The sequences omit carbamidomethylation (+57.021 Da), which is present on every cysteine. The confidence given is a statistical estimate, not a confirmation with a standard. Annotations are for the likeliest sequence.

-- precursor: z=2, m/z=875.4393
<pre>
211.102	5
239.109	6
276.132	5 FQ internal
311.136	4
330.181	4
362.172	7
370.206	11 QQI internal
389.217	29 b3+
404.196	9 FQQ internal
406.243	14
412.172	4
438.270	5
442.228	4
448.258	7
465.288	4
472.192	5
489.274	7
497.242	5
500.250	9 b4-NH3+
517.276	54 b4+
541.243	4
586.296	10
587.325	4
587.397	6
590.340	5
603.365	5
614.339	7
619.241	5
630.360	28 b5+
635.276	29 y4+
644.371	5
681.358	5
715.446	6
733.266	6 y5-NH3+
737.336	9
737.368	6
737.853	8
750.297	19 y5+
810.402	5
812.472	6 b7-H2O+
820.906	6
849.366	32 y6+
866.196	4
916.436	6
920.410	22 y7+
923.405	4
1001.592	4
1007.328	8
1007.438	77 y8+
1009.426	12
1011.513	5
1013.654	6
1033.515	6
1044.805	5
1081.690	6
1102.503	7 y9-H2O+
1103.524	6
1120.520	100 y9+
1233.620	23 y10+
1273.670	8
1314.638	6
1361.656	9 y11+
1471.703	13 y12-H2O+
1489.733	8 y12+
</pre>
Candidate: LFQQILSAVDYCHR
ID confidence: 99%
Modifications: only the fixed ones; Formula: C78H120N22O22S; Calculated monoisotopic mass: 1748.8668 Da; Intensity explained: 65%; Backbone bonds with an ion: 9 of 13

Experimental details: The sample material stems from Homo sapiens. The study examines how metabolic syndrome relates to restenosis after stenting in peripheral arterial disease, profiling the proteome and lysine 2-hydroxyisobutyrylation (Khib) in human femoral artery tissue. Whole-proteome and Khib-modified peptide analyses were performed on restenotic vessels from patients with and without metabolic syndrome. Enzymatic digestion was performed using trypsin. Mass spectrometer used: timsTOF Pro. Fragment m/z values are singly charged equivalents where a charge could be assigned, and as recorded otherwise.